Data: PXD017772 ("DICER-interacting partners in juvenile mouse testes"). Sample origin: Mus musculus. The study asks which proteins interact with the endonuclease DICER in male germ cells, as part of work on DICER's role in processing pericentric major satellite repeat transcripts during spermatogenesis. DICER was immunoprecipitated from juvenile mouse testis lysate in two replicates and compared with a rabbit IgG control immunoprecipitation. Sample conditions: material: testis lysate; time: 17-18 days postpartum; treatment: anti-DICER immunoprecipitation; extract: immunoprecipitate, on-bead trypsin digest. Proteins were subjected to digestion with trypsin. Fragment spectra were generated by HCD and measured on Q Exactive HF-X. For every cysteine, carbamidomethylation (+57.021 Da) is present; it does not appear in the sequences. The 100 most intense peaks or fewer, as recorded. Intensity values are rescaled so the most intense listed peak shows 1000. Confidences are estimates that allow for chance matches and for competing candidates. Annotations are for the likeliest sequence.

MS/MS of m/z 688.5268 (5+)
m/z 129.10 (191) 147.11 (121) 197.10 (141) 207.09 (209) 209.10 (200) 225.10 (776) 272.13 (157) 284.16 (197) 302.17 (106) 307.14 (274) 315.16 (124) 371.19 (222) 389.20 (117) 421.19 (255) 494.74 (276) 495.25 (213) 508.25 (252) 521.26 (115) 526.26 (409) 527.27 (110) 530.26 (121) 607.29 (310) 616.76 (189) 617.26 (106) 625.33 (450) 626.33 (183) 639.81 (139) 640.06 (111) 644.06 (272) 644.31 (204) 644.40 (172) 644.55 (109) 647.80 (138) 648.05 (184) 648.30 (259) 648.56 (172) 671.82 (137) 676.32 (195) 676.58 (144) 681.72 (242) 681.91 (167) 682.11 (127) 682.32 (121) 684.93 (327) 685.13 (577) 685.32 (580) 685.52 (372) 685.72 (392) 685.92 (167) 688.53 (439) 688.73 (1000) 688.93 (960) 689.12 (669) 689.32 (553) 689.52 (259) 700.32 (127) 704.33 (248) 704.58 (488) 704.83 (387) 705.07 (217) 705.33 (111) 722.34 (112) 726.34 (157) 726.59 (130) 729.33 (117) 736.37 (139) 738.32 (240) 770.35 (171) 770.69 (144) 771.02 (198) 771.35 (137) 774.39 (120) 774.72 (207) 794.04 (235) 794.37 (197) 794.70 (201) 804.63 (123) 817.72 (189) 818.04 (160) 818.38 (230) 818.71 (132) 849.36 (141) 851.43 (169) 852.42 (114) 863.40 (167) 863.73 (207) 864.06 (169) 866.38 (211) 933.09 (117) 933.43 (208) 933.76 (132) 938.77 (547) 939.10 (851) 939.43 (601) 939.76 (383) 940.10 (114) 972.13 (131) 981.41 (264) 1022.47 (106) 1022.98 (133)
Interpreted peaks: [(129.10, "y1-18"), (147.11, "y1"), (197.10, "a2"), (207.09, "b2-18"), (209.10, "int HA"), (225.10, "b2"), (284.16, "int TTV-18"), (302.17, "int TTV"), (307.14, "y2"), (389.20, "int STTV"), (421.19, "y3"), (494.74, "b9^2"), (495.25, "b9^2 iso1"), (508.25, "b5-18"), (521.26, "b10-18^2"), (526.26, "b5"), (527.27, "b5 iso1"), (530.26, "b10^2"), (607.29, "y5"), (616.76, "y10^2"), (617.26, "y10^2 iso1"), (625.33, "b6"), (626.33, "b6 iso1"), (684.93, "precursor-18^5"), (685.13, "precursor-17^5"), (685.32, "precursor-17^5 iso1"), (685.52, "precursor-17^5 iso2"), (685.72, "precursor-17^5 iso3"), (688.53, "precursor^5"), (688.73, "precursor^5 iso1"), (688.93, "precursor^5 iso2"), (689.12, "precursor^5 iso3"), (736.37, "b21^3"), (738.32, "y6"), (770.35, "y20^3"), (770.69, "y20^3 iso1"), (774.39, "b22^3"), (774.72, "b22^3 iso1"), (794.04, "y21^3"), (794.37, "y21^3 iso1"), (794.70, "y21^3 iso2"), (817.72, "y22^3"), (849.36, "y7-17"), (851.43, "b8"), (852.42, "b8 iso1"), (863.40, "y23^3"), (863.73, "y23^3 iso1"), (864.06, "y23^3 iso2"), (866.38, "y7"), (938.77, "y25^3"), (939.10, "y25^3 iso1"), (939.43, "y25^3 iso2"), (939.76, "y25^3 iso3"), (981.41, "y8"), (1022.47, "y18^2")]
Proposed sequence: HSTTVVPEHAAHQGATRPSLENHDQMSVNCK (99%)
Bond coverage: 17 of 30
Source protein: Endoribonuclease Dicer (Dicer1, Q8R418)
Protein positions: 1124-1154
Species: Mus musculus
Observed mass: 3437.598 Da
Order taken from the database: H1-S2, T3-V5, P7-E8, H12-Q13, G14-E21, S27-V28